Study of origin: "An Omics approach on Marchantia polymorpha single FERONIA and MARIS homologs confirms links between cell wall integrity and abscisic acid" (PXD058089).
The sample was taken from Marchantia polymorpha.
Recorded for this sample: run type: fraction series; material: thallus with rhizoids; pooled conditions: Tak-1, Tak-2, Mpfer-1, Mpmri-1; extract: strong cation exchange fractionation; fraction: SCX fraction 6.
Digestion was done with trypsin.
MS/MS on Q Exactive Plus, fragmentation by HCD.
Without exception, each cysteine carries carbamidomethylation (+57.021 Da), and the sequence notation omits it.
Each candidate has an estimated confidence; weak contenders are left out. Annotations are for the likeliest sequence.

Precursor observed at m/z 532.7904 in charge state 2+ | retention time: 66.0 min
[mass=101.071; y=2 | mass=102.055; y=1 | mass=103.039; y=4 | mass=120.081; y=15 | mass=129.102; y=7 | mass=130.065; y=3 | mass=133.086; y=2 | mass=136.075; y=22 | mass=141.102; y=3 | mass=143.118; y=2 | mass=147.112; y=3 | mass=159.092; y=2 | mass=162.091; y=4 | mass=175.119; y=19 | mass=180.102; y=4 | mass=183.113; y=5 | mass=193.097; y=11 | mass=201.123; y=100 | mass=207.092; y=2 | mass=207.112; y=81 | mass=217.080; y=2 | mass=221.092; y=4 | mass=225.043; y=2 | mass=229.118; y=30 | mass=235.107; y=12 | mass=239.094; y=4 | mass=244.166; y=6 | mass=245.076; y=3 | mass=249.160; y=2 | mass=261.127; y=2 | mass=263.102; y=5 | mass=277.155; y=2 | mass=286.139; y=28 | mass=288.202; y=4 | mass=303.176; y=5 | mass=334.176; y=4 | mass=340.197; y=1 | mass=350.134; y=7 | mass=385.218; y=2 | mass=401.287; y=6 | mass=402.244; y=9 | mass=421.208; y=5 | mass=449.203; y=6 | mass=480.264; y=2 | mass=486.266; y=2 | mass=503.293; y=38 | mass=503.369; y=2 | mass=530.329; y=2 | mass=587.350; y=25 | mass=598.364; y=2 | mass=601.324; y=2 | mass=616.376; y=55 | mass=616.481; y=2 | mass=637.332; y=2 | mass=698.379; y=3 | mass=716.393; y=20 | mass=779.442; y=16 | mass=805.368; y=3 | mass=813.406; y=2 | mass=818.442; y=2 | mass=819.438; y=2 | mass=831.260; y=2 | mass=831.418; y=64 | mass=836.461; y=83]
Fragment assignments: 101.071 Q immonium, 136.075 Y immonium, 175.119 y1, 193.097 internal GY-CO, 201.123 a2, 221.092 internal GY, 229.118 b2, 249.160 internal YL-CO, 277.155 internal YL, 286.139 b3, 303.176 y2, 334.176 internal LGY, 385.218 y3-NH3, 402.244 y3, 421.208 a4, 449.203 b4, 486.266 y4-NH3, 503.293 y4, 598.364 y5-H2O, 616.376 y5, 779.442 y6, 819.438 y7-NH3, 836.461 y7
Sequences that fit: {"DLGYLTVQR": "99%"}
Molecular formula: C47H77N13O15
Theoretical neutral mass: 1063.5662 Da
Intensity explained: 58%
Backbone bonds with an ion: 7 of 8
Precursor neutral mass: 1063.566 Da
Residues whose order the peaks leave open: D1-L2
Likely interfering peptide: SFDEGELLR/2 at m/z 533.26, with 235.107 b2, 288.202 y2, 350.134 b3, 401.287 y3, 530.329 y4, 587.350 y5, 716.393 y6, 831.418 y7